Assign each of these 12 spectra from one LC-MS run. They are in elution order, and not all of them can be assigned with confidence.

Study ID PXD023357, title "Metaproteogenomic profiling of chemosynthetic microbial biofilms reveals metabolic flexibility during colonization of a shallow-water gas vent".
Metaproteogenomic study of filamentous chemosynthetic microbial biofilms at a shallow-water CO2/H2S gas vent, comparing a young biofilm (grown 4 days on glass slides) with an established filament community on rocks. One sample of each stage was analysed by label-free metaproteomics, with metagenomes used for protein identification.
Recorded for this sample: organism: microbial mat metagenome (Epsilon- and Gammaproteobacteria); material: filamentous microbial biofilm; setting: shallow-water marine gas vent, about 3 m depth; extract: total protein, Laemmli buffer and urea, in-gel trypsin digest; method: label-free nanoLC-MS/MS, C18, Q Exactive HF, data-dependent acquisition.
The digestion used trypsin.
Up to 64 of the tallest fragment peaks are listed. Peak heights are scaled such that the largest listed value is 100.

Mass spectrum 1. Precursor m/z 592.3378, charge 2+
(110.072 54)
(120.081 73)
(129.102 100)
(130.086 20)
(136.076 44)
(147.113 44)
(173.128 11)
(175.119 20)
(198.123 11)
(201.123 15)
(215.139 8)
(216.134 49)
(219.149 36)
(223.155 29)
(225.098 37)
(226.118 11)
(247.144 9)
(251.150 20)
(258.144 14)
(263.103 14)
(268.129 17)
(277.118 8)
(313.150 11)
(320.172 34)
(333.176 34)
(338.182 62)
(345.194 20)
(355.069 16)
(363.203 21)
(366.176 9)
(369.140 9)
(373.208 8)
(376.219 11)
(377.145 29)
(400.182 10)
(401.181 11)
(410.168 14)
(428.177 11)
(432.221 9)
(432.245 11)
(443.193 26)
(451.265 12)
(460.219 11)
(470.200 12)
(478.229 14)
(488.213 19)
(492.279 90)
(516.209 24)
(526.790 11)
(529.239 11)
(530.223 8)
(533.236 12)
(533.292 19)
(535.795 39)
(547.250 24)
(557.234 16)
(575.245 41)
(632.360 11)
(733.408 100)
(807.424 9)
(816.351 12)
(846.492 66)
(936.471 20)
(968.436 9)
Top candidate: not identified

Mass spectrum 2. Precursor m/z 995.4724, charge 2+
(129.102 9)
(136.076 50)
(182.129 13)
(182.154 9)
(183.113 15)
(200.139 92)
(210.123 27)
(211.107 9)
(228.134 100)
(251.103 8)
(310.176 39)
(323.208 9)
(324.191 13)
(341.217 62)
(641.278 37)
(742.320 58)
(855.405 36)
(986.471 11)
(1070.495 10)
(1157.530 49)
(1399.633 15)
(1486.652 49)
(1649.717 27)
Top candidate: none found

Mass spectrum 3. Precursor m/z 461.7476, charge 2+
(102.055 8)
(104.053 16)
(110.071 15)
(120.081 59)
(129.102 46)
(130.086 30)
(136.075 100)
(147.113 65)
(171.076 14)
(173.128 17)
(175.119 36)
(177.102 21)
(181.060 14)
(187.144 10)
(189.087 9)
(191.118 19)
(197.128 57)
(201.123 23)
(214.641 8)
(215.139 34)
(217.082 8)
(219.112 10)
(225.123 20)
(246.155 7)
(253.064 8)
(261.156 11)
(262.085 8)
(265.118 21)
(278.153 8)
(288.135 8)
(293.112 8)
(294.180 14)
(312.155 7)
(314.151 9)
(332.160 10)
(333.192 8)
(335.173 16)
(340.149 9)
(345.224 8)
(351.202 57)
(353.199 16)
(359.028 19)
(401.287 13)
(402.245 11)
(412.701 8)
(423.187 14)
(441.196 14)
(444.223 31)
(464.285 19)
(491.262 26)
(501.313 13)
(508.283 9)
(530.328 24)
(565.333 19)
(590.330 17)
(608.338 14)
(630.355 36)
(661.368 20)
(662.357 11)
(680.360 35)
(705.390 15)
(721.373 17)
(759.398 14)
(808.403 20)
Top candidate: ISMVGVGMK selected as M+1 (strong)
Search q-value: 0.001
Peak identities:
y1: 147.11
y1-H2O: 129.10
y1-NH3: 130.09
y5: 491.26
b2: 201.12
y8: 808.40
y7: 721.37
a2: 173.13
y6: 590.33
y3: 335.17
imm(M): 104.05
b3: 332.16
b3-H2O: 314.15
y2: 278.15
MVG internal: 288.14

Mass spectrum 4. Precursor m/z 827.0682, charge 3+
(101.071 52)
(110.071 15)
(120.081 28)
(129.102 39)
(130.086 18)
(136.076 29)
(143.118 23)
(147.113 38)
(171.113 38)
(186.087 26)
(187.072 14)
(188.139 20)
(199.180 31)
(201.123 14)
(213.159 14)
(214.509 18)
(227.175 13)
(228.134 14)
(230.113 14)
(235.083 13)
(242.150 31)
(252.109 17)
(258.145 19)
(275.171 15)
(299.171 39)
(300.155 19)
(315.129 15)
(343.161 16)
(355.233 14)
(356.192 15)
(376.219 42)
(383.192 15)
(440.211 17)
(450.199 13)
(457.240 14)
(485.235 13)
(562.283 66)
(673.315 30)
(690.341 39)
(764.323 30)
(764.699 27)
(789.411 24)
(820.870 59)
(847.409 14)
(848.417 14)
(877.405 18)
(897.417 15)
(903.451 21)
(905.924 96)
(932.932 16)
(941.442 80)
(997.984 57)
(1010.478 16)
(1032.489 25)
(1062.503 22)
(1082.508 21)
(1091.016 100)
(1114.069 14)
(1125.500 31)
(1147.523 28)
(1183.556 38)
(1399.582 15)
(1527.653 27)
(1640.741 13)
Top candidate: LGQGELAGILGATEDENVQGETQK + a sodium ion in place of a proton (+21.982 Da) (site open) (strong)
Peak identities:
y21^2: 1091.02
y17^2: 905.92
y18^2: 941.44
y5: 562.28
y15^2: 820.87
y19^2: 997.98
imm(Q): 101.07
y3: 376.22
y6: 690.34
y1-H2O: 129.10
b3: 299.17
y1: 147.11
y23^2: 1183.56
b2: 171.11
LAG internal: 242.15
IL-CO internal: 199.18
y6-NH3: 673.32
y14^2: 764.32
y10: 1147.52
y14: 1527.65
GQ internal: 186.09
y9: 1032.49
y7: 789.41
a2: 143.12
y20^2: 1062.50
y8: 903.45
y21-NH3^2: 1082.51
GEL internal: 300.16
y2-NH3: 258.15
y16^2: 877.41
y1-NH3: 130.09
y18-NH3^2: 932.93
ENV internal: 343.16
y17-NH3^2: 897.42
QGE internal: 315.13
y2: 275.17
y12: 1399.58
b4: 356.19
GE internal: 187.07
TQ internal: 230.11
a5: 457.24
LAGI internal: 355.23
VQ internal: 228.13
b5: 485.24
y15: 1640.74
IL internal: 227.18

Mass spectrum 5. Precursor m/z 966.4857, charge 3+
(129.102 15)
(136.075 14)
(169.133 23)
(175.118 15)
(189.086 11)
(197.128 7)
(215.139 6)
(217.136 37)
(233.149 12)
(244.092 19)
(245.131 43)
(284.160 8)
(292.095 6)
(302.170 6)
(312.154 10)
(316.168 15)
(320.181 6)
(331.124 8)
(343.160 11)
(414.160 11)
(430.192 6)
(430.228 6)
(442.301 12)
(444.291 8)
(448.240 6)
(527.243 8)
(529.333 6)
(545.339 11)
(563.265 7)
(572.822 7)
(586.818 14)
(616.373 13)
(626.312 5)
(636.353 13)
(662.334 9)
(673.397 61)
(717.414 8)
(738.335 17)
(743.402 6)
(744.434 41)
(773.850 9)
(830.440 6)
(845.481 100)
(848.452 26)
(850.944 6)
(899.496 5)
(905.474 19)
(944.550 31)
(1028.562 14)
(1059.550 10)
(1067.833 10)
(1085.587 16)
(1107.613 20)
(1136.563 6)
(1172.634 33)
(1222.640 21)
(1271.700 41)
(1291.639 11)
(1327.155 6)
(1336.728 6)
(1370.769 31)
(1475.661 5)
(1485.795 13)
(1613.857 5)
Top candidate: IMAPVDN(deam)GYKTDEQLEFVTAGATGLVR selected as M+1 (moderate); else IMAPVDNGYKTDEQ(deam)LEFVTAGATGLVR selected as M+1 (very weak)
Peak identities, taking the likeliest candidate:
y9: 845.48
y7: 673.40
b2: 245.13
y8: 744.43
a2: 217.14
y10: 944.55
PV-CO internal: 169.13
b3: 316.17
y1: 175.12
imm(Y): 136.08
y6: 616.37
y5: 545.34
PVD internal: 312.15
y4: 444.29
PV internal: 197.13

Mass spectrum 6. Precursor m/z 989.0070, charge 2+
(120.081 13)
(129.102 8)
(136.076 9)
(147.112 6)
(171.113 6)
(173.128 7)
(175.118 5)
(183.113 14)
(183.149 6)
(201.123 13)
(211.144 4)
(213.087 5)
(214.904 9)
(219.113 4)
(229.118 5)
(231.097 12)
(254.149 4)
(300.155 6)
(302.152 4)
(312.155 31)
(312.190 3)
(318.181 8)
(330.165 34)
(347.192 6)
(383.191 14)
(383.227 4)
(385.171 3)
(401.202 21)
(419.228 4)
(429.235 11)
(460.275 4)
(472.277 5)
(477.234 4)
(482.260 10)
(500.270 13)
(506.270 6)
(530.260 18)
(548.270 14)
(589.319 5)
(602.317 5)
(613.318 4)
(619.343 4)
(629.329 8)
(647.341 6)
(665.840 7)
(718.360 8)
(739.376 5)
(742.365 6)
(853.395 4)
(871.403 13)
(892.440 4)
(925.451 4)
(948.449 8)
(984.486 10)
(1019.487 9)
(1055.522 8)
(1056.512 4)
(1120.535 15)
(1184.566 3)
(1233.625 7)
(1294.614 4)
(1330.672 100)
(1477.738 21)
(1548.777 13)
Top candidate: no peptide assigned

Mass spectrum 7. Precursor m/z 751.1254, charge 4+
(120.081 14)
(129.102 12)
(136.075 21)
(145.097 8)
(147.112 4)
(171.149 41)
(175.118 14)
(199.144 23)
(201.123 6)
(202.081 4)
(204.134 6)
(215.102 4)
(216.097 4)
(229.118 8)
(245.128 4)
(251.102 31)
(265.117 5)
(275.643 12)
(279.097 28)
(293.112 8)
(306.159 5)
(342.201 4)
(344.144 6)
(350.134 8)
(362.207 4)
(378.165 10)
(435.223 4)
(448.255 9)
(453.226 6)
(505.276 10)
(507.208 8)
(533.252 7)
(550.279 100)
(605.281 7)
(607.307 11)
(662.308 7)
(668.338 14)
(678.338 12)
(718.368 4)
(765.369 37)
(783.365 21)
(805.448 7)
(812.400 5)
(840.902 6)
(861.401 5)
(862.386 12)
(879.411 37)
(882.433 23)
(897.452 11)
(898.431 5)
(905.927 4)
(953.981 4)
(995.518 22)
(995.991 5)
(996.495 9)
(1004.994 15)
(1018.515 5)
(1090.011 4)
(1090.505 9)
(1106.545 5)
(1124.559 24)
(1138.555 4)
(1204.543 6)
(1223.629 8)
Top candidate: AVYEVLRGGLDFSKDDENINSQPFMR selected as M+1 (strong)
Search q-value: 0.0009
Peak identities:
y4: 550.28
y6: 765.37
y7: 879.41
imm(Y): 136.08
imm(F): 120.08
y1: 175.12
y5: 678.34
y7-NH3: 862.39
y4^2: 275.64
DFS internal: 350.13
y4-NH3: 533.25
y3: 453.23
y9: 1106.55
y2: 306.16
y7-H2O: 861.40
EVL internal: 342.20

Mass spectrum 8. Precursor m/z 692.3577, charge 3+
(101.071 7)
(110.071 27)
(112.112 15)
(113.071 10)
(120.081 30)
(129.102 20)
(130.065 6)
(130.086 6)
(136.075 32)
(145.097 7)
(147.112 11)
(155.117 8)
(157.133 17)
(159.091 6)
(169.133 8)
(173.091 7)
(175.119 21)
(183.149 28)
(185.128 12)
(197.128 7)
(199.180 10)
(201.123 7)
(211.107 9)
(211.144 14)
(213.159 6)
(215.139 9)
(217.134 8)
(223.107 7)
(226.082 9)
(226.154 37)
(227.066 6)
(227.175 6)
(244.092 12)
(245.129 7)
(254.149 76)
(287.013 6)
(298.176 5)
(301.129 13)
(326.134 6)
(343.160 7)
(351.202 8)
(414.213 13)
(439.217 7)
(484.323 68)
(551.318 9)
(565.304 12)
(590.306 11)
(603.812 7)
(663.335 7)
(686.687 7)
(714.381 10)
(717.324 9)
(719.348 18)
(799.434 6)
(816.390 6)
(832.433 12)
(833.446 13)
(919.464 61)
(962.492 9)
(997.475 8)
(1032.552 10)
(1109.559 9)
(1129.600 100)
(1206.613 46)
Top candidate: no reliable match

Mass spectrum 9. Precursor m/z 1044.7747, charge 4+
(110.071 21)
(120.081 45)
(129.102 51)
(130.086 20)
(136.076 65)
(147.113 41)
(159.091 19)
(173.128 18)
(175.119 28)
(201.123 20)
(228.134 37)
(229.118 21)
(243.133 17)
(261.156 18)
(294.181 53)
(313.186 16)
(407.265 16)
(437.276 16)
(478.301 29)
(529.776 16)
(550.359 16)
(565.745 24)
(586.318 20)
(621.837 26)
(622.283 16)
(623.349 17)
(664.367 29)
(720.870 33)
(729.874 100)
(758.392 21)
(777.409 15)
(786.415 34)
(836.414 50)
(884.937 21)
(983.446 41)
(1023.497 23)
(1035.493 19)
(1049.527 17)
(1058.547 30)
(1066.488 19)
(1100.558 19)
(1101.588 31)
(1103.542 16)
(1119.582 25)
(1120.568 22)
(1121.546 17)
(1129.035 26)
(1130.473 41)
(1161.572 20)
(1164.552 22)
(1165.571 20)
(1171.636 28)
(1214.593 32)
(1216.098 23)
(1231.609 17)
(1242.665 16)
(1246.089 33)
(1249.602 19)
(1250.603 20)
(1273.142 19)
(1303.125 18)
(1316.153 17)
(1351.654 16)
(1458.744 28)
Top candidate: LNTSATIIDEIASVDLKIGIAETRSIC(cam)GTM(ox)MFSGDLADK selected as M+3 (weak); else LNTSATIIDEIASVDLKIGIAETRSIC(cam)GTMM(ox)FSGDLADK selected as M+3 (very weak)
These differ only in where the modification sits.
Peak identities, taking the likeliest candidate:
y1-H2O: 129.10
imm(F): 120.08
y9: 983.45
y10: 1130.47
y1: 147.11
b2: 228.13
b10: 1058.55
b11: 1171.64
y10^2: 565.75
y1-NH3: 130.09
y23-NH3^2: 1250.60
y10-CH4SO: 1066.49
b12: 1242.67

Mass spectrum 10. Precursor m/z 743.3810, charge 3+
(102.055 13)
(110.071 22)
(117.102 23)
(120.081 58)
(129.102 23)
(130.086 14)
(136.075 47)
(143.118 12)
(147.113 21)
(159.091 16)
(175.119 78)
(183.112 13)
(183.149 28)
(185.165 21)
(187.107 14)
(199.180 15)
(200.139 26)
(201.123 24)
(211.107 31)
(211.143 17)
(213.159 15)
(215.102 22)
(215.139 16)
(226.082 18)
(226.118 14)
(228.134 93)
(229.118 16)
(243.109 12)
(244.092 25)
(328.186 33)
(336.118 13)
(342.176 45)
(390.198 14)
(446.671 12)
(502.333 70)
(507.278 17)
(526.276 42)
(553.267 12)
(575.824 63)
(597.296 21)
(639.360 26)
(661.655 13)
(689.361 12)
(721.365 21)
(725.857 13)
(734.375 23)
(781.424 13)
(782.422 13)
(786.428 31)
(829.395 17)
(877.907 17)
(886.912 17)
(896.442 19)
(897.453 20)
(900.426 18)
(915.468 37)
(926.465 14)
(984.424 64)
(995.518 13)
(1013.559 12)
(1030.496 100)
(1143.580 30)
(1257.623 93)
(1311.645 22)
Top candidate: VDLVIEGIHC(cam)AAC(cam)VWLNEK selected as M+2 (weak)
Peak identities:
b3: 328.19
y1-H2O: 129.10
b2: 215.10
imm(H): 110.07
y1: 147.11
y15^2: 900.43
imm(W): 159.09
y3: 390.20
y1-NH3: 130.09
a2: 187.11
imm(E): 102.06
y5: 689.36

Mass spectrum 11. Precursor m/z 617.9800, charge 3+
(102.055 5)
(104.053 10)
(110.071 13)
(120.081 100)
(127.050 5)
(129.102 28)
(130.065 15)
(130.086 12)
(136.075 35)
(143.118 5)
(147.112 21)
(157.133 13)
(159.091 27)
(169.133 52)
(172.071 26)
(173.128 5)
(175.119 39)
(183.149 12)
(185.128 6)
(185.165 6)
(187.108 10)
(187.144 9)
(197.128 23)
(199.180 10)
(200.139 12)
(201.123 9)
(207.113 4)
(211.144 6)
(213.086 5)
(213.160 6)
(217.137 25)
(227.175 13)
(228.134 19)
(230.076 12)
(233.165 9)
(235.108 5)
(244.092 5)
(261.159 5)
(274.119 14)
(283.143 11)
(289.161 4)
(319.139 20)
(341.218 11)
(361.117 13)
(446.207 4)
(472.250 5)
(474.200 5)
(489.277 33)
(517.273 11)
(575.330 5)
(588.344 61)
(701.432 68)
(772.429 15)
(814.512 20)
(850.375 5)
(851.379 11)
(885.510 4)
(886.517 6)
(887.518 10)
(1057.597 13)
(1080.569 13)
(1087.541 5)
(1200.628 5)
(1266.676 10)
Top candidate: GNFMGTWDQIIVNSLR selected as M+1 (very strong)
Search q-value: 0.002
Peak identities:
imm(F): 120.08
y6: 701.43
y5: 588.34
y1: 175.12
y4: 489.28
imm(W): 159.09
b2: 172.07
b3: 319.14
y7: 814.51
y9: 1057.60
II internal: 227.18
II-CO internal: 199.18
imm(M): 104.05
SL internal: 201.12
IV internal: 213.16
IV-CO internal: 185.17
DQ internal: 244.09
SL-CO internal: 173.13
y4-NH3: 472.25

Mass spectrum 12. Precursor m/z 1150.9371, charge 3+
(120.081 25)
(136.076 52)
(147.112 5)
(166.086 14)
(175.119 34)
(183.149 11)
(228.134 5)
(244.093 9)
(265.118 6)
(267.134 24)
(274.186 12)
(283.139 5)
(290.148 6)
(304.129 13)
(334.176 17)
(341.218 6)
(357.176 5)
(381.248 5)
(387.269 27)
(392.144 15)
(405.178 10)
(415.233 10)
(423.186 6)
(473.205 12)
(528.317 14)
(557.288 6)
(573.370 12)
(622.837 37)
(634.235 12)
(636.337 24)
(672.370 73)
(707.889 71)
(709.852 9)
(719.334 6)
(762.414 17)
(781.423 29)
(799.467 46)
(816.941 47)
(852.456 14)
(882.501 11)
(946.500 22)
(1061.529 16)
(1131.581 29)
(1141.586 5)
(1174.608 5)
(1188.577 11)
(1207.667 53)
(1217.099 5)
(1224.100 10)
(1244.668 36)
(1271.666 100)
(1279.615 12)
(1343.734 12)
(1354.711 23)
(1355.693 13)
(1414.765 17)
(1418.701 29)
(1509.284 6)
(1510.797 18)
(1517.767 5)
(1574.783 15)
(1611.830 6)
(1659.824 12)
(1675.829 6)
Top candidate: FPIGISFPAGSGLVAFAGVTGMMPLTMPESVLVR selected as M+1 (moderate); else PFIGISFPAGSGLVAFAGVTGMMPLTMPESVLVR selected as M+1 (very weak)
These differ by one swap of neighbours.
Peak identities, taking the likeliest candidate:
y7: 799.47
b13: 1244.67
y1: 175.12
b12: 1131.58
y3: 387.27
imm(F): 120.08
y12-H2O: 1354.71
b15: 1414.77
b7: 762.41
b5: 528.32
y12-NH3: 1355.69
b14: 1343.73
y5: 573.37
y2: 274.19
b4: 415.23
AFA internal: 290.15
GLVA internal: 341.22
y30-H2O^2: 1509.28
PIGI internal: 381.25
AGV internal: 228.13